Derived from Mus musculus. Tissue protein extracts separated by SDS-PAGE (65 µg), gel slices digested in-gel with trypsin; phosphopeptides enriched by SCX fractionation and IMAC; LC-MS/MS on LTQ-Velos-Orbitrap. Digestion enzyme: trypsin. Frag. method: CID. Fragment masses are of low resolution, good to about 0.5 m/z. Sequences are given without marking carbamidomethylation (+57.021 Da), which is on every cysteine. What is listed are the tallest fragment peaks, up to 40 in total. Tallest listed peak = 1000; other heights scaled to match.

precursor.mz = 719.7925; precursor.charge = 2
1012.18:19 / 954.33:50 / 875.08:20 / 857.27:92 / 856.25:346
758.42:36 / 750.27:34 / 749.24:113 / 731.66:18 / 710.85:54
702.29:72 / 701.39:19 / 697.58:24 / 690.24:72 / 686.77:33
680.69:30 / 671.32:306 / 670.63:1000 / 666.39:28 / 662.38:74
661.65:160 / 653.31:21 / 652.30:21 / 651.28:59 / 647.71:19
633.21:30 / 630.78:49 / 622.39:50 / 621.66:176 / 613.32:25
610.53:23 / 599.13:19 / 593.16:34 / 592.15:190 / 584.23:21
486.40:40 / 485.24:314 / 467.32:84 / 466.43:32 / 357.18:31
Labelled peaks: 485.24 y5 | 749.24 y7 | 690.24 b7 | 954.33 b9 | 467.32 y5-H2O | 651.28 y7-H3PO4 | 592.15 b7-H3PO4 | 856.25 b9-H3PO4 | 670.63 prec-H3PO4++ | 710.85 prec-H2O++ | 486.40 y5 13C | 593.16 b7-H3PO4 13C | 750.27 y7 13C | 857.27 b9-H3PO4 13C
ID: SGIAHGS(ph)PS(ph)PPGSK (0.85)
Mods: phosphorylation on S7 and phosphorylation on S9
Elemental formula: C54H89N17O25P2
Calculated monoisotopic mass: 1437.5691 Da
Precursor error: +1.0 ppm
Intensity explained: 65%
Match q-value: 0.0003
Protein: TOX high mobility group box family member 2 (Tox2, A2A472)
Taxon: Mus musculus
Order taken from the database: S1-S7, P8-S9, P10-K14